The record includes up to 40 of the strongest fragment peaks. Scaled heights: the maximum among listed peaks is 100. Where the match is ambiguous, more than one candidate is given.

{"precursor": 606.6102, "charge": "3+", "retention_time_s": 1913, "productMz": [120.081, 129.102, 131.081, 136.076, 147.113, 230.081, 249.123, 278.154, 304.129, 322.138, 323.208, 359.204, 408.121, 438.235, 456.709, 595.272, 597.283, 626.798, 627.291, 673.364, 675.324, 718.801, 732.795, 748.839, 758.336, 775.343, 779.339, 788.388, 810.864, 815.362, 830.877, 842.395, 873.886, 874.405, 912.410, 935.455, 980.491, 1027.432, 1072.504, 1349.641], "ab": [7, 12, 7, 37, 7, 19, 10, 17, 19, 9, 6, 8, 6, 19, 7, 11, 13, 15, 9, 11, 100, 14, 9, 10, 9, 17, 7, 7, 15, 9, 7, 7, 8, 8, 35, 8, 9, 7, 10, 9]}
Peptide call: ASYM(ox)PPKDPGYSTEMK
Assignment confidence: 0.99
PTMs: oxidation on M4; Theoretical neutral mass: 1816.8012 Da; Error: +4.2 ppm; Precursor neutral mass: 1816.809 Da; Order not shown by the fragments: S2-Y3, P6-K7, S12-E14
Fragment annotation: [(129.10, "y1-H2O"), (131.08, "a2"), (136.08, "imm(Y)"), (147.11, "y1"), (278.15, "y2"), (304.13, "b3-H2O"), (322.14, "b3"), (323.21, "int. PPK"), (438.24, "int. PPKD"), (456.71, "y8 2+"), (595.27, "y5"), (626.80, "y11 2+"), (675.32, "y12 2+"), (748.84, "y13 2+"), (758.34, "y6"), (815.36, "y7"), (873.89, "y15 2+"), (912.41, "y8"), (1027.43, "y9"), (1349.64, "y12")]

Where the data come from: Derived from Homo sapiens. The protease here was trypsin. The fragmentation method was HCD.